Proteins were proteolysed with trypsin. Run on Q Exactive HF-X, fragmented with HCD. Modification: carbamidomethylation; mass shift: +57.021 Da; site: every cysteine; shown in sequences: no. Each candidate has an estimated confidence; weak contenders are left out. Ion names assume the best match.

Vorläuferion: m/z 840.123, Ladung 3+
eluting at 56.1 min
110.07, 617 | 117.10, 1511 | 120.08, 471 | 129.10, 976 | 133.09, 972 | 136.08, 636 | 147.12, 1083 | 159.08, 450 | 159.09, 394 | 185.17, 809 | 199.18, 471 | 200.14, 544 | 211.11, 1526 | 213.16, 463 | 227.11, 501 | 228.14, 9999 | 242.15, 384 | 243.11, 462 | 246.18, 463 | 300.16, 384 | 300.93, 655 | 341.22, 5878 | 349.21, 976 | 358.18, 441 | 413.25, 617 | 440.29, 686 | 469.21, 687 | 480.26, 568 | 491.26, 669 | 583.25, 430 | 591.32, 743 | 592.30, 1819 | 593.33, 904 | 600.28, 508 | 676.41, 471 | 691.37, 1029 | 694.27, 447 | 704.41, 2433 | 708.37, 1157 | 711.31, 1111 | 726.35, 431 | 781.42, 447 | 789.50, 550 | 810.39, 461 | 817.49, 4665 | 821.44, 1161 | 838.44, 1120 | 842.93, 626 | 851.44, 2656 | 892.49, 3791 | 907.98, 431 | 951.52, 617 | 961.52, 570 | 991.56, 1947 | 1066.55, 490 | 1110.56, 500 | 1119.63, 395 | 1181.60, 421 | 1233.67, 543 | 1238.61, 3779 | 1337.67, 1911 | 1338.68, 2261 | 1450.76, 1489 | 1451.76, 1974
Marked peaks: 147.12 is y1, 349.21 is y3, 480.26 is y4, 708.37 is y6, 892.49 is y8, 991.56 is y9, 1119.63 is y10, 1233.67 is y11, 851.44 is y16++, 907.98 is y17++, 591.32 is b5, 704.41 is b6, 817.49 is b7, 129.10 is y1-H2O, 842.93 is y16-NH3++, 691.37 is b13-H2O++, 676.41 is a6, 789.50 is a7, 243.11 is internal GGQ, 300.16 is internal ADL, 413.25 is internal ADLI, 469.21 is internal PEGGQ, 583.25 is internal PEGGQN, 136.08 is Imm-Y
Possible peptides:
1. KYADLIIPEGGQNQVAIDLMTTK (99%)
Modifications: none
Calculated mass: 2517.3149 Da
Bonds covered: 11 of 22
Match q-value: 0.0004
Stretches of unproven order: K1-L5, P8-Q12, A16-I17, D18-L19
Likely interfering peptide: VQLVGDDLFVTNTEK, 2+, precursor 839.45. Ions: 228.14 is b2, 341.22 is b3, 440.29 is b4, 491.26 is y4, 592.30 is y5, 838.44 is y7, 1066.55 is y9, 1238.61 is y11, 1337.67 is y12, 1450.76 is y13